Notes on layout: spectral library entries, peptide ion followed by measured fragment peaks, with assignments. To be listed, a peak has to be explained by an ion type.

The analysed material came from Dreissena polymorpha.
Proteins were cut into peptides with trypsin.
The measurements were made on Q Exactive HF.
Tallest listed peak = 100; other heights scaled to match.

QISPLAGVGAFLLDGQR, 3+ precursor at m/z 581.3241
360.198,100% y3
588.311,91% y5
120.081,90% immonium F
701.394,53% y6
475.226,51% y4
848.463,33% y7
667.381,33% b7
976.523,32% y9
157.133,32% internal LA-CO
175.119,28% y1
183.150,20% internal PL-CO
129.102,18% internal GV-CO
185.129,18% internal LA
649.370,17% b7-H2O
233.165,15% internal FL-CO
894.505,14% b10
211.144,13% internal PL
186.088,6% internal GQ
805.455,5% b9-H2O
214.155,5% a2
242.151,5% b2
282.182,5% internal PLA
522.291,5% b5-NH3
438.272,5% internal PLAGV
276.134,5% internal GAF
311.172,4% b3-H2O
369.213,4% internal SPLA
261.160,4% internal FL
426.235,4% b4
876.495,4% b10-H2O
129.066,4% internal AG
298.176,4% internal ISP
157.097,4% internal GV
575.322,4% parent-H2O³⁺
539.320,4% b5
521.303,4% b5-H2O
214.119,4% internal GVG
312.158,4% b3-NH3
Reliability: high

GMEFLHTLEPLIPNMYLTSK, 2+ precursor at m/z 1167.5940
953.478,100% y8
1058.497,46% b9
1381.717,43% b12
1276.697,40% y11
715.316,23% b6
816.368,22% b7
212.103,22% internal PN
335.191,20% y3
343.143,18% internal PNM
911.444,15% b8-H2O
481.241,15% internal HTLE
1405.722,14% y12
234.145,13% y2
1518.813,13% y13
1619.862,13% y14
929.455,12% b8
798.355,12% b7-H2O
611.335,12% y5
448.276,12% y4
506.209,12% internal PNMY
1268.630,12% b11
1040.484,12% b9-H2O
318.111,11% b3
1159.090,10% parent-NH3²⁺
1363.703,9% b12-H2O
189.069,6% b2
239.114,5% internal HT
1066.545,5% y9
578.277,4% b10²⁺
935.454,4% y8-H2O
251.148,4% internal LH
742.386,4% y6
Reliability: high

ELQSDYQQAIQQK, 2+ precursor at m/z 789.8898
129.102,100% y1-H2O
215.138,64% a2
386.203,49% y3-NH3
136.076,44% immonium Y
353.180,42% b3-H2O
385.220,41% y3-H2O
587.348,37% y5
225.122,33% b2-H2O
1208.589,30% y10
258.144,27% y2-NH3
516.315,26% y4
147.113,26% y1
1006.525,24% y8
403.227,23% y3
130.086,22% y1-NH3
715.407,21% y6
216.098,13% internal QS
826.437,13% y7-NH3
157.133,12% internal AI-CO
1121.561,12% y9
843.468,12% y7
275.171,11% y2
185.129,11% internal AI
242.150,10% internal LQ
292.129,9% internal YQ
198.087,9% internal QS-H2O
698.376,9% y6-NH3
257.125,9% internal QQ
257.159,9% y2-H2O
313.186,8% internal QAI
Reliability: high

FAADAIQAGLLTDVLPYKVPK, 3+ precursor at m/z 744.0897
191.118,100% a2
219.113,86% b2
244.166,66% y2
731.446,59% y6
488.289,53% internal PYKV
389.220,53% internal PYK
258.109,51% internal AAD
1159.673,40% y10
242.150,25% internal AGL
405.176,23% b4
1442.862,22% y13
844.529,20% y7
329.146,19% internal AADA
1513.900,17% y14
226.155,14% y2-H2O
343.235,13% y3
476.216,12% b5
943.593,11% y8
290.149,11% b3
812.968,11% y15-NH3²⁺
370.208,10% internal IQAG
257.125,10% internal QAG
313.189,10% internal AIQ
300.156,8% internal DAI
Reliability: high